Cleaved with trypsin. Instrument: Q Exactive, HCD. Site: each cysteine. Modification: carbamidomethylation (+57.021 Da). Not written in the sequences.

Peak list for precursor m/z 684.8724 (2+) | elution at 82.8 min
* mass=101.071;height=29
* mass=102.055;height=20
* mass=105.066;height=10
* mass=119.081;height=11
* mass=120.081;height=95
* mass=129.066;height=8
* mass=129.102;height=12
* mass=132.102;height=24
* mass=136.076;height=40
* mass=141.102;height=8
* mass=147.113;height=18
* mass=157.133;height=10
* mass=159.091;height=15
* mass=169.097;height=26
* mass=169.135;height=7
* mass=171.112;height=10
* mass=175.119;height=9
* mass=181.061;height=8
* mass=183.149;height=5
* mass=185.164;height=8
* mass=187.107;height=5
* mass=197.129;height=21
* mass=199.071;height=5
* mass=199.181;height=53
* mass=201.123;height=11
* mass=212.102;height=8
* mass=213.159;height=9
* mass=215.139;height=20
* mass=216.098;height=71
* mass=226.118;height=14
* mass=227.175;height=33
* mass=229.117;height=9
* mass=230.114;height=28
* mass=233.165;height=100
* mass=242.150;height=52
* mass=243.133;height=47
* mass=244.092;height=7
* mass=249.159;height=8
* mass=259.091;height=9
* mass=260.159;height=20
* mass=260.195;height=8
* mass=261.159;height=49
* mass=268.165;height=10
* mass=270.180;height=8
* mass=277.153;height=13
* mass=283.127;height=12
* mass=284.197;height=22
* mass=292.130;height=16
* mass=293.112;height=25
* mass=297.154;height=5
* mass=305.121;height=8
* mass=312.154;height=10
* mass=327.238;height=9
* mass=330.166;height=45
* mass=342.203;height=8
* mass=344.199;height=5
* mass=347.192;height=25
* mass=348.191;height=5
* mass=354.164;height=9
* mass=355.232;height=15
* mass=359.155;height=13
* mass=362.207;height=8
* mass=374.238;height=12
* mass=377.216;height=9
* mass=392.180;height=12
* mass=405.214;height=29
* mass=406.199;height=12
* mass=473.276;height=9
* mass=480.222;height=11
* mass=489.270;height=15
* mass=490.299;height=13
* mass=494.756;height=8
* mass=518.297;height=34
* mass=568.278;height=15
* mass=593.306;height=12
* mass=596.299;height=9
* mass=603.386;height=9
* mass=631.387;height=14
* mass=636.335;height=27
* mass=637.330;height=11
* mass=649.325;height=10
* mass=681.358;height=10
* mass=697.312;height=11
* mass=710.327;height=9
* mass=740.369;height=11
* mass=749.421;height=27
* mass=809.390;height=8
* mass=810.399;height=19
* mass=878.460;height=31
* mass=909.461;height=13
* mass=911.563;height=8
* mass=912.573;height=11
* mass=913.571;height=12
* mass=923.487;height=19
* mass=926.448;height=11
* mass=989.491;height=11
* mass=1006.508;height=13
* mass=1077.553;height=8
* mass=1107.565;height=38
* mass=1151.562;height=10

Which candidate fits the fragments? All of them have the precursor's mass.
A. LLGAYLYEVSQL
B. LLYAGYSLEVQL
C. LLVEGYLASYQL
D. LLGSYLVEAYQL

Candidate A. Looking at matched b and y ions, we get 9 for A, 5 for B, 3 for C and 4 for D.

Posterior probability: 99%
Matched peaks: 101.071 = Q immonium, 102.055 = E immonium, 132.102 = y1, 136.076 = Y immonium, 199.181 = a2, 227.175 = b2, 242.150 = y2-H2O, 243.133 = y2-NH3, 260.159 = y2, 284.197 = b3, 292.130 = internal GAY, 327.238 = a4, 330.166 = y3-NH3, 347.192 = y3, 348.191 = internal AYL, 355.232 = b4, 392.180 = internal YEV, 405.214 = internal LGAY, 406.199 = internal LYE, 490.299 = a5, 518.297 = b5, 603.386 = a6, 631.387 = b6, 923.487 = b8